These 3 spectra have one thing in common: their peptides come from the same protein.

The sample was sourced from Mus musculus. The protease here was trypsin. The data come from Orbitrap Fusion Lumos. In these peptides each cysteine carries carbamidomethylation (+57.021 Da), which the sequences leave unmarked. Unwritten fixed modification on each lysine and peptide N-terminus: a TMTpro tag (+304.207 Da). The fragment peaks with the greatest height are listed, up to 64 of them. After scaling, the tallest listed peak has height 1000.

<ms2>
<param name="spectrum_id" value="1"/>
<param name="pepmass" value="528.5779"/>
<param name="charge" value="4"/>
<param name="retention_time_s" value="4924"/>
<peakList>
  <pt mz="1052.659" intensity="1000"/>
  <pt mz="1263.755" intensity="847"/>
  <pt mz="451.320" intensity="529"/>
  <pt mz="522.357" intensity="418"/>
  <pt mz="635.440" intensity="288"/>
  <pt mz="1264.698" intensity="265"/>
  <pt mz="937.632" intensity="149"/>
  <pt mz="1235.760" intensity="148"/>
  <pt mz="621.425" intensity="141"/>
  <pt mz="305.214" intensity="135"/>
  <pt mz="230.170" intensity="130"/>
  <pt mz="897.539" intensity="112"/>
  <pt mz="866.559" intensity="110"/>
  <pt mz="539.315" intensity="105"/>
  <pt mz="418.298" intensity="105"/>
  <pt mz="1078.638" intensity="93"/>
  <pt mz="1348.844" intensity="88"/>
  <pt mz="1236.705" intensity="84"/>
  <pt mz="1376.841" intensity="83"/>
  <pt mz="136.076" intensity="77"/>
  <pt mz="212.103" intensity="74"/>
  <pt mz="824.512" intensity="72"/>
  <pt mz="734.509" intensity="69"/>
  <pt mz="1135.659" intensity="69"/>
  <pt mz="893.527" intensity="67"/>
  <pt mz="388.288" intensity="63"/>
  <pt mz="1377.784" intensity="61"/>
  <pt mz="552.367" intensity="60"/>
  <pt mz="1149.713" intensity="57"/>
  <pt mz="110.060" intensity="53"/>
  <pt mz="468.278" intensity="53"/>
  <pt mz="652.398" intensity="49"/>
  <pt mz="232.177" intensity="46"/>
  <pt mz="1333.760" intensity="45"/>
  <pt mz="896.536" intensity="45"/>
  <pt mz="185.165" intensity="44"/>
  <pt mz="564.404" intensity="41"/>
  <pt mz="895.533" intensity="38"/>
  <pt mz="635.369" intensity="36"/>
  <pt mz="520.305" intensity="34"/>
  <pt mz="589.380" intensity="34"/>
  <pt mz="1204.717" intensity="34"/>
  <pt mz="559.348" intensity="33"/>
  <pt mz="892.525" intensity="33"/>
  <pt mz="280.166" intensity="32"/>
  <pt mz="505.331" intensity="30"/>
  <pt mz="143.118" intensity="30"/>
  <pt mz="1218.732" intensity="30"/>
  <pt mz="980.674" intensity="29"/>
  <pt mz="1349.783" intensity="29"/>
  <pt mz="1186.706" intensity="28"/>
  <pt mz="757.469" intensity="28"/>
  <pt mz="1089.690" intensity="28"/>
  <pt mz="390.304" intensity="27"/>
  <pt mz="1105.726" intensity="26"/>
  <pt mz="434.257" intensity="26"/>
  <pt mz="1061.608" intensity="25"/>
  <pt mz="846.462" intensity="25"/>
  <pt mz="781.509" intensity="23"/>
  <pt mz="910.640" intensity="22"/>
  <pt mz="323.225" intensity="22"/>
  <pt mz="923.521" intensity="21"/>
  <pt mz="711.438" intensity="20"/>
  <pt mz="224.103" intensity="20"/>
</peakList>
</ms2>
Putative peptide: EKPDGELLGIK
Match confidence: very high
Runners-up: none found
Peak assignments: 305.21 whole tag, 434.26 b1+, 451.32 y1+, 564.40 y2+, 621.43 y3+, 734.51 y4+, 866.56 b2+, 1061.61 b4-NH3+, 1078.64 b4+, 1135.66 b5+, 1236.71 a6+, 1264.70 b6+, 1349.78 a7+, 1377.78 b7+
Likely co-fragmented peptide: LSKDPNIVIAK/4 at m/z 528.34, with 505.33 b2+, 522.36 y2+, 635.44 y3+, 937.63 b3+, 1052.66 b4+, 1149.71 b5+, 1263.76 b6+, 1376.84 b7+

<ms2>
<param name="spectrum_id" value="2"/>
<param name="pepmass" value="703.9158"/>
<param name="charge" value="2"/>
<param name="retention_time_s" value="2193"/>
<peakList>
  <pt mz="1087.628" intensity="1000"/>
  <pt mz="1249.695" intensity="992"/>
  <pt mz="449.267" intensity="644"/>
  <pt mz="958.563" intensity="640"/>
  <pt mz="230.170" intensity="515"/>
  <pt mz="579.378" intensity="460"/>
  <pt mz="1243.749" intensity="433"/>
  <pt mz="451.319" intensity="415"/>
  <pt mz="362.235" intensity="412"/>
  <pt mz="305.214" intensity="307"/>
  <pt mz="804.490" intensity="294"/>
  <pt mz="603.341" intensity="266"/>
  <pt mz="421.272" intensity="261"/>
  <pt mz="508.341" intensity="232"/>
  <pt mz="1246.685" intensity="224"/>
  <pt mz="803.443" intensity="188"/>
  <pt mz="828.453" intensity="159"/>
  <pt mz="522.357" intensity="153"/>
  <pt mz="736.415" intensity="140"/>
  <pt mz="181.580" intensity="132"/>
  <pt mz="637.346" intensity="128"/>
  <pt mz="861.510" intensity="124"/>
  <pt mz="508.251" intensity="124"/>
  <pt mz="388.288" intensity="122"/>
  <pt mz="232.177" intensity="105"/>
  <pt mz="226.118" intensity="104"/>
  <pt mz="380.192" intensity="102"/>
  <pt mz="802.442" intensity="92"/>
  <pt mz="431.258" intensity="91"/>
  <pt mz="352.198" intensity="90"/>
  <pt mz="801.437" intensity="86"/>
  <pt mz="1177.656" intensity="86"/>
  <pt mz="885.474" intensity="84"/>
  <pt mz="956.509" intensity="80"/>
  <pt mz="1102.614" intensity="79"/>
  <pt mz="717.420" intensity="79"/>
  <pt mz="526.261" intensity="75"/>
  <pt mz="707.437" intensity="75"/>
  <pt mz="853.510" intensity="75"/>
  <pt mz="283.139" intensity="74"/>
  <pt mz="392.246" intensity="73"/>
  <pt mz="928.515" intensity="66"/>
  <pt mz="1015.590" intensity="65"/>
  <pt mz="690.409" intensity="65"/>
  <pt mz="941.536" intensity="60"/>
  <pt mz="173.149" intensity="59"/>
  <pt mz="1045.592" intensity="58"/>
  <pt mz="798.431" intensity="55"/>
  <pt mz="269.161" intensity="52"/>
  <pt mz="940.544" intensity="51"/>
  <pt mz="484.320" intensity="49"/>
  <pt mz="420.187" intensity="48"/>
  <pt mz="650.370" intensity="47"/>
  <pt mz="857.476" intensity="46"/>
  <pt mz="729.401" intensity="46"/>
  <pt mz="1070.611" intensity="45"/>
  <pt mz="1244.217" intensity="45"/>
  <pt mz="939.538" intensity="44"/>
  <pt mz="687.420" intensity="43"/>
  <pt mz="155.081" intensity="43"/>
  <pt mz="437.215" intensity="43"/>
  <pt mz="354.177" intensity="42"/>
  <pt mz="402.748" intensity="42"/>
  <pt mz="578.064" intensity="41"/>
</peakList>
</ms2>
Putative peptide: GSPGPQGAK
Match confidence: very high
Runners-up: none found
Peak assignments: 283.14 internal-GPQ, 305.21 whole tag, 354.18 internal-PQGA, 362.24 b1+, 380.19 internal-PGPQ, 402.75 y5++, 421.27 a2+, 431.26 y6++, 437.22 internal-PGPQG, 449.27 b2+, 451.32 y1+, 508.25 internal-PGPQGA, 522.36 y2+, 579.38 y3+, 603.34 b4+, 690.41 y4-NH3+, 707.44 y4+, 804.49 y5+, 828.45 b6+, 857.48 a7+, 861.51 y6+, 885.47 b7+, 928.52 a8+, 941.54 y7-NH3+, 956.51 b8+, 958.56 y7+, 1045.59 y8+

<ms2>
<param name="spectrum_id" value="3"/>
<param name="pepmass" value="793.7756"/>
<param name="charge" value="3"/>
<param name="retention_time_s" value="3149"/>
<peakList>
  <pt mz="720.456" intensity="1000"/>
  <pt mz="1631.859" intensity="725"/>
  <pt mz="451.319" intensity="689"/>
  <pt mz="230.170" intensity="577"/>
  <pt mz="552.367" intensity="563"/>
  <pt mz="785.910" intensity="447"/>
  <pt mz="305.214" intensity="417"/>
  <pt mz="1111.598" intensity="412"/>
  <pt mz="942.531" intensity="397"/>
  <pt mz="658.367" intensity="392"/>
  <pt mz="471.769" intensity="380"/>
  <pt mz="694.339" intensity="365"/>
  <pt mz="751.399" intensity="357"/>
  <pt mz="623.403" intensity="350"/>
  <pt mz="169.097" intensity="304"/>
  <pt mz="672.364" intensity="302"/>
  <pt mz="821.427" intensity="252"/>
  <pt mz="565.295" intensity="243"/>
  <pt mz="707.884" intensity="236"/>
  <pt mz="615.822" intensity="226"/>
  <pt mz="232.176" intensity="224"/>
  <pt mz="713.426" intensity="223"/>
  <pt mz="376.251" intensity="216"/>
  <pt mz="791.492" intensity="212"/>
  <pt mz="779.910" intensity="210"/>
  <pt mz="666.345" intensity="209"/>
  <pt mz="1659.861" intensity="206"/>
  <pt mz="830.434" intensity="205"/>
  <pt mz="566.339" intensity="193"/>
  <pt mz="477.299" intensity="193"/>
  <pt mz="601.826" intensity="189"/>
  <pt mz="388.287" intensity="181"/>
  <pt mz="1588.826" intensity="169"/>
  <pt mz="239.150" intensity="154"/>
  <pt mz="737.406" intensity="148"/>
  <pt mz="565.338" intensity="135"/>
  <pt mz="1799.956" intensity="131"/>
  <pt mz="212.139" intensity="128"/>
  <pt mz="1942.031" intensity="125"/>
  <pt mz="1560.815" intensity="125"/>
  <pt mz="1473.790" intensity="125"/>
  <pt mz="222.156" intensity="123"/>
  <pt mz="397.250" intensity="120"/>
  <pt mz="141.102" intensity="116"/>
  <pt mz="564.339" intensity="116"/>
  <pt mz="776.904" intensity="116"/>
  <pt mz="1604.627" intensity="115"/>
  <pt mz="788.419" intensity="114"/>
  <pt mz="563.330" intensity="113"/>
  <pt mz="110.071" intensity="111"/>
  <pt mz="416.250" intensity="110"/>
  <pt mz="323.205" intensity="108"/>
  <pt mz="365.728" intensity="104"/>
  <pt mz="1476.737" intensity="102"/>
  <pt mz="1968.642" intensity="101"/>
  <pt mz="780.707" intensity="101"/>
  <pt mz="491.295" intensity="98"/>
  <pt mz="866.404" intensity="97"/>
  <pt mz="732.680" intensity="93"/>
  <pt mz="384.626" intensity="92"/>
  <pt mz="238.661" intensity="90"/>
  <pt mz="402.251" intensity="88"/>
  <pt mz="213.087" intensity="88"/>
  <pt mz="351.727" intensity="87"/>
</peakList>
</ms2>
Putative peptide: ATPRPDSNSLASSAPATK
Match confidence: very high
Runners-up: none found
Peak assignments: 141.10 internal-AP-CO, 169.10 internal-AP, 213.09 internal-PD, 305.21 whole tag, 351.73 y4-H2O++, 365.73 b4++, 376.25 b1+, 451.32 y1+, 471.77 b6++, 477.30 b2+, 552.37 y2+, 566.34 y9-H2O++, 615.82 b9++, 623.40 y3+, 672.36 b10++, 707.88 b11++, 713.43 b4-NH3+, 720.46 y4+, 751.40 b12++, 776.90 y13++, 785.91 b13-H2O++, 791.49 y5+, 821.43 b14-H2O++, 830.43 b14++, 942.53 b6+, 1588.83 b13+, 1631.86 y14-H2O+, 1659.86 b14+

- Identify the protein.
  Treacle protein (Tcof1, O08784).

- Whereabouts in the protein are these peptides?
  ATPRPDSNSLASSAPATK (1065-1082), GSPGPQGAK (1241-1249), EKPDGELLGIK (1250-1260).

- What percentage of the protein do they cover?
  38 of 1320 residues covered (3%).